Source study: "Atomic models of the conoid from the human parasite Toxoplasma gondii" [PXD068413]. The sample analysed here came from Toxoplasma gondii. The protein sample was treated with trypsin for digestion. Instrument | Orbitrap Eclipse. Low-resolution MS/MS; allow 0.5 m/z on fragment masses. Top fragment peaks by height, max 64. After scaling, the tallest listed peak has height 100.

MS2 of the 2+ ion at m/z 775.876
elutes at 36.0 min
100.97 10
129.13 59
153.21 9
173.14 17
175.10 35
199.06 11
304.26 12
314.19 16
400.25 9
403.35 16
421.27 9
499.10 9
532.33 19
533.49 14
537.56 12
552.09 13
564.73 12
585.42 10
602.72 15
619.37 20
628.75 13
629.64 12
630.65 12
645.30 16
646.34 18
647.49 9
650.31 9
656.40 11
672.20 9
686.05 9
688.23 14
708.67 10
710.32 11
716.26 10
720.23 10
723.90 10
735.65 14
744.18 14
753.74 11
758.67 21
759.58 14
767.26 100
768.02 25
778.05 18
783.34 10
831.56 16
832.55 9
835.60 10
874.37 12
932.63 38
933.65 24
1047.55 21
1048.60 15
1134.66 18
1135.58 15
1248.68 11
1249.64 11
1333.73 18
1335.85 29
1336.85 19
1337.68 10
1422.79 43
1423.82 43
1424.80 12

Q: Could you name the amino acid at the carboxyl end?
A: Arginine, symbol R.

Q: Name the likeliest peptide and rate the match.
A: KSSNSDTWLEVER (very high, 99%)

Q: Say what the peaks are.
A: y1 at 175.10 | y2 at 304.26 | b4-17 at 400.25 | y3 at 403.35 | y4 at 532.33 | b6 at 619.37 | precursor-18(2+) at 767.26 | y6 at 831.56 | y6 isotope at 832.55 | y7 at 932.63 | y7 isotope at 933.65 | y8 at 1047.55 | y8 isotope at 1048.60 | y9 at 1134.66 | y9 isotope at 1135.58 | y10 at 1248.68 | y11 at 1335.85 | y11 isotope at 1336.85 | y12 at 1422.79 | y12 isotope at 1423.82

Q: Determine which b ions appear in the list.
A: b6.

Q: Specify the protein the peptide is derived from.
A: Transmembrane protein (TGME49_224340, S8GET1), residues 145 to 157.

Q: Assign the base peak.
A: m/z 767.26 is assigned as precursor-18(2+), that is, the whole peptide after loss of water.

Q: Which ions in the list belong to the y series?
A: y1, y2, y3, y4, y6, y7, y8, y9, y10, y11 and y12.